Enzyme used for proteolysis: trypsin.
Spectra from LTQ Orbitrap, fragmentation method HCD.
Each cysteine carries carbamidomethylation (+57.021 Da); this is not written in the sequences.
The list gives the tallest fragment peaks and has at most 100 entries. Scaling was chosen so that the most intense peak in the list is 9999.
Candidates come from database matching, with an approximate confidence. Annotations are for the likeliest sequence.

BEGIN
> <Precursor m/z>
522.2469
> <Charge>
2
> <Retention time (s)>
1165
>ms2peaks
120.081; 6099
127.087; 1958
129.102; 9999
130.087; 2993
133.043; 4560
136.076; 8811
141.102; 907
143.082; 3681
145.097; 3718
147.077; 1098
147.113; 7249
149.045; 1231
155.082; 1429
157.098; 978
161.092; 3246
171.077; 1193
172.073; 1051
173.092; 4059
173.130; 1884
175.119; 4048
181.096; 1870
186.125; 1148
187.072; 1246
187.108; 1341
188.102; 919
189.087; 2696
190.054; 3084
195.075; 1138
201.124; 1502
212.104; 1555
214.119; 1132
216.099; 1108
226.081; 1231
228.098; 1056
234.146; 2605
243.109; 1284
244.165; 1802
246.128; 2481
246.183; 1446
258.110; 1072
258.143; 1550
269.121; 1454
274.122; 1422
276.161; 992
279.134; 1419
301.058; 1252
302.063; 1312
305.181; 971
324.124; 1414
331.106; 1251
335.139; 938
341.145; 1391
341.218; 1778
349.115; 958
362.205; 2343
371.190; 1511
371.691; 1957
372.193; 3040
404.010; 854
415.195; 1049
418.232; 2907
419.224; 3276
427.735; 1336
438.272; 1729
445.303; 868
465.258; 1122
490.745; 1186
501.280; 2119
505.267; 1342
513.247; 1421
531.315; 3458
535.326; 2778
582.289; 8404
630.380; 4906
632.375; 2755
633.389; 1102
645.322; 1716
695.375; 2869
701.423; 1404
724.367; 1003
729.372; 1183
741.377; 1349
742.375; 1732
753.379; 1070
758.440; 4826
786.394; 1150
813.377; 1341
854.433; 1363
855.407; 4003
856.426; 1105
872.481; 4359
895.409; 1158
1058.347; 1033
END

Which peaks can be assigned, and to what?
* 147.113 = y(1)
* 234.146 = y(2)
* 305.181 = y(3)
* 362.205 = y(4)
* 419.224 = y(5)
* 582.289 = y(6)
* 695.375 = y(7)
* 855.407 = y(8)
* 189.087 = b(2)
* 349.115 = b(3)
* 129.102 = y(1)-H2O
* 130.087 = y(1)-NH3
* 171.077 = b(2)-H2O
* 331.106 = b(3)-H2O
* 161.092 = a(2)
* 513.247 = precursor-H2O(2+)
* 216.099 = int(GAS)
* 133.043 = Imm-C(cam)
* 136.076 = Imm-Y

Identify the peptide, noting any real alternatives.
* STCIYGGASK: 99%